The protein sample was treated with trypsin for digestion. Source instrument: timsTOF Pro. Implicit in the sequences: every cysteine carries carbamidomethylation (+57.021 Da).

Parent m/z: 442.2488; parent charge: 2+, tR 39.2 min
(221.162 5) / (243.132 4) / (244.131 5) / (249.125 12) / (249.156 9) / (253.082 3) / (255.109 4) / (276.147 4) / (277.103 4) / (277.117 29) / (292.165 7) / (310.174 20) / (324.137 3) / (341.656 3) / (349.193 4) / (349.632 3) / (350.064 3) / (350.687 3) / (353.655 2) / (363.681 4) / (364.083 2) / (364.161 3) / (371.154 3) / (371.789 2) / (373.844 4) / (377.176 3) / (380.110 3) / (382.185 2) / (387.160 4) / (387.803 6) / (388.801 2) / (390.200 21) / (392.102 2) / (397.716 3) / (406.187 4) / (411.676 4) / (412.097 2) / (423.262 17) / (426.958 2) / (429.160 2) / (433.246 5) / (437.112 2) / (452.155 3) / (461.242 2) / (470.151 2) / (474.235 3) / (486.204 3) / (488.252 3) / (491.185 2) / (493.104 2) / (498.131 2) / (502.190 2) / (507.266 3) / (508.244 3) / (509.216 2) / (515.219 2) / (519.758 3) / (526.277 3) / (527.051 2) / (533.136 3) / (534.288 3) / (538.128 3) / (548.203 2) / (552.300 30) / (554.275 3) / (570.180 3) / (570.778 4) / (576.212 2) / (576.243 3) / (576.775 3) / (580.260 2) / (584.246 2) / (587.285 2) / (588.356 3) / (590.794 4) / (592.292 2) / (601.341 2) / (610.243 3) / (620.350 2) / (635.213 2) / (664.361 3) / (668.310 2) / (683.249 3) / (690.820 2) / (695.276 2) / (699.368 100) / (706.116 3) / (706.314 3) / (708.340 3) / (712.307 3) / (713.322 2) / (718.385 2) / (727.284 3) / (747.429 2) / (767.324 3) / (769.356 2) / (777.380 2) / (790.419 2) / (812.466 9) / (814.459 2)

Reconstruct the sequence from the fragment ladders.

The precursor at m/z 442.2488 with charge 2+ has a neutral mass of 882.483 Da.

Take water plus a proton (19.018) as the start and read the y series from the C-terminus:
y2 310.174: +291.156 = possibly K + Y (order not shown)
y3 423.262: +113.088 = L/I
y4 552.300: +129.038 = E
y5 699.368: +147.068 = F
y6 812.466: +113.098 = L/I
MH+ exceeds the last y ion by 71.02, corresponding to A

That gives ALFEL[gap 291.156]; these steps do not settle the rest. Each L may be isoleucine.

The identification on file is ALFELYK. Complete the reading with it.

Gap 291.156 -> YK (291.158)
The whole peptide comes to 882.485 Da, against 882.483 measured.

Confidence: confident
Fragment matches: y2-H2O+ at 292.165, y2+ at 310.174, int(LFE) at 390.200, y3+ at 423.262, prec-H2O++ at 433.246, b4+ at 461.242, y4-H2O+ at 534.288, y4+ at 552.300, y5+ at 699.368, y6+ at 812.466